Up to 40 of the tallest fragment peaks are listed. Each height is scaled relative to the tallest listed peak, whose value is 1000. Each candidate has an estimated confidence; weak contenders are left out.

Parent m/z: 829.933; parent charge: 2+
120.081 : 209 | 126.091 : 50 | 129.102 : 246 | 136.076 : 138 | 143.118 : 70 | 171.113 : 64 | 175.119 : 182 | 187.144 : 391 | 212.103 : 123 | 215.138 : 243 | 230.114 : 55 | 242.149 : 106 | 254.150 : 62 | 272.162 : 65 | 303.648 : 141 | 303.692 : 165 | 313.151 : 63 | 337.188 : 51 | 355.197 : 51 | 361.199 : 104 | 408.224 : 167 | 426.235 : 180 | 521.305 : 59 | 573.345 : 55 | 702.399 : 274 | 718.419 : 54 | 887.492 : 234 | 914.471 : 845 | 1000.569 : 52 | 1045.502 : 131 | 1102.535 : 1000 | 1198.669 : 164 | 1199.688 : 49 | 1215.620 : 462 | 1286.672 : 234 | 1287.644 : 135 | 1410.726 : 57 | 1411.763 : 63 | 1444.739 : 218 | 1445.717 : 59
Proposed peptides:
1. TLGTALGMPDEIVWR - 99%
Modifications: none
Elemental formula: C74H119N19O22S
Theoretical neutral mass: 1657.8498 Da
Explained intensity: 70%
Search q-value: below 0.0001
Source protein: GMP synthase [glutamine-hydrolyzing] (guaA, Q8DU81)
Residues: 378-392
Protein's organism: Streptococcus mutans
Observed mass: 1657.851 Da
Annotation:
ion	m/z
internal-LG-CO	143.118
internal-LG	171.113
y1	175.119
a2	187.144
internal-GTA-H2O	212.103
b2	215.138
internal-GTA	230.114
internal-ALG	242.149
b3-H2O	254.150
b3	272.162
b4-H2O	355.197
y2	361.199
b5-H2O	426.235
y4	573.345
y5	702.399
y7	914.471
y8	1045.502
y9	1102.535
y10	1215.620
y11	1286.672
y13	1444.739

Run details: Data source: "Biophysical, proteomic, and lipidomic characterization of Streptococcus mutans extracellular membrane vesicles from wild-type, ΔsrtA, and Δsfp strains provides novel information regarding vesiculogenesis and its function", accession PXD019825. The material is from Streptococcus mutans serotype C. Sample details: material: cytoplasmic membrane; medium: Terleckyj defined medium; genotype: wild type. The digest was prepared with trypsin. MS instrument: Q Exactive HF.